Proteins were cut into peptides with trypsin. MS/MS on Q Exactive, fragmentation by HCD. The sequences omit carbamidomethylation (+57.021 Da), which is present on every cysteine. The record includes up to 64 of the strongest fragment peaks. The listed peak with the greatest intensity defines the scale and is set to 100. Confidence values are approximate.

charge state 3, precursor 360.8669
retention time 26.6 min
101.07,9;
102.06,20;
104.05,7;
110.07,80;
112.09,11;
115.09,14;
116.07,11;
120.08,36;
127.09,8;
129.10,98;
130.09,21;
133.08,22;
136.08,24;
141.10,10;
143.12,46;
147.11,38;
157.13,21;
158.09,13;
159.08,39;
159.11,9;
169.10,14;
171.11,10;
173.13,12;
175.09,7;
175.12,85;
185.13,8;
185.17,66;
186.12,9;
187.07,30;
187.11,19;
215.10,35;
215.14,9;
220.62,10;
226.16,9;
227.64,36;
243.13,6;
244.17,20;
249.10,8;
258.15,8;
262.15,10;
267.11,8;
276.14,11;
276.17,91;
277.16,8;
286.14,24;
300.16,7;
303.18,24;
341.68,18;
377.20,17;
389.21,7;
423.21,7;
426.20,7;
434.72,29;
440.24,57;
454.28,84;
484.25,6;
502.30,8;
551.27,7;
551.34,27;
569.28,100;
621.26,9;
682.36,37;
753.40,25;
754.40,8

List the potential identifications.
IVDAIEHQR (99%)

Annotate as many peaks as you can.
101.07 [Imm-Q]; 102.06 [Imm-E]; 110.07 [Imm-H]; 112.09 [Imm-R-NH3]; 158.09 [y1-NH3]; 175.12 [y1]; 185.17 [a2]; 220.62 [y3(2+)]; 276.14 [y4-H2O(2+)]; 286.14 [internal-VDA]; 300.16 [internal-DAI]; 303.18 [y2]; 341.68 [y5(2+)]; 377.20 [y6(2+)]; 423.21 [y3-NH3]; 426.20 [y7-NH3(2+)]; 434.72 [y7(2+)]; 440.24 [y3]; 484.25 [y8(2+)]; 551.27 [y4-H2O]; 569.28 [y4]; 682.36 [y5]; 753.40 [y6]

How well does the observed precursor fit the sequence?
The computed m/z is 360.8647; the error is therefore +6.0 ppm.

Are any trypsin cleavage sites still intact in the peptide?
Count: 0.